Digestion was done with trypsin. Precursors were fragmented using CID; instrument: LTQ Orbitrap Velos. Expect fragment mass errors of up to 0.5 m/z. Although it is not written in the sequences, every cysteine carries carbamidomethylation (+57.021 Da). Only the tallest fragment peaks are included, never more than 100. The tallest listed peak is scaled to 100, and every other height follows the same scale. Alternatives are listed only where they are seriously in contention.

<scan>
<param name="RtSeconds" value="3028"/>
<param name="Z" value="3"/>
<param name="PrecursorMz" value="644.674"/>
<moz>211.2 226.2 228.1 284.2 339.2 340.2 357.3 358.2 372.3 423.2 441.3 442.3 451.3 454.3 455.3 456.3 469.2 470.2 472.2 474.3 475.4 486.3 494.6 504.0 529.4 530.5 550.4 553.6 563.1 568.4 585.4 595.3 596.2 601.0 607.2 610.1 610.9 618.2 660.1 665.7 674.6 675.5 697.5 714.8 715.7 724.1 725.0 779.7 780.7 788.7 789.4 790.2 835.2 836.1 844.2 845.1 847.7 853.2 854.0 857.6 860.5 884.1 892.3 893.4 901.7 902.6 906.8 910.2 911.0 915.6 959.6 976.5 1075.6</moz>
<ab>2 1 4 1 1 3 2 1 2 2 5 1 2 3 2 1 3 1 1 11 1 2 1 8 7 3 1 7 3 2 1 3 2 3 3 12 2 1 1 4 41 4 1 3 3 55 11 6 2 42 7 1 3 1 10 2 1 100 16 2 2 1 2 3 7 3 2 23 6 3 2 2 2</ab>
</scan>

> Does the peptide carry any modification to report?
No, none.

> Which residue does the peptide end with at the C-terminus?
K = lysine.

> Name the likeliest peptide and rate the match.
LNEEVEIVGYREEPKK
Match confidence: 0.99
Other possibilities: n/a

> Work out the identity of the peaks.
372.3 [y3]; 504.0 [y8²⁺]; 553.6 [y9²⁺]; 610.1 [y10²⁺]; 674.6 [y11²⁺]; 724.1 [y12²⁺]; 788.7 [y13²⁺]; 853.2 [y14²⁺]; 910.2 [y15²⁺]; 228.1 [b2]; 357.3 [b3]; 893.4 [b15²⁺]; 844.2 [y14-H2O²⁺]; 340.2 [b3-NH3]; 469.2 [b4-NH3]; 470.2 [b4-NH3 iso1]

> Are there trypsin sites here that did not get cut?
Missed after R11 and K15; count 2.

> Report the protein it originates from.
Elongation factor Tu (tuf, Q600B6, Mesomycoplasma hyopneumoniae), residues 246 to 261.

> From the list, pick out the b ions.
b2, b3 and b15.

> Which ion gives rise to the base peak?
m/z 853.2 is labelled y14²⁺, which refers to the last 14 residues (EEVEIVGYREEPKK), charge 2+.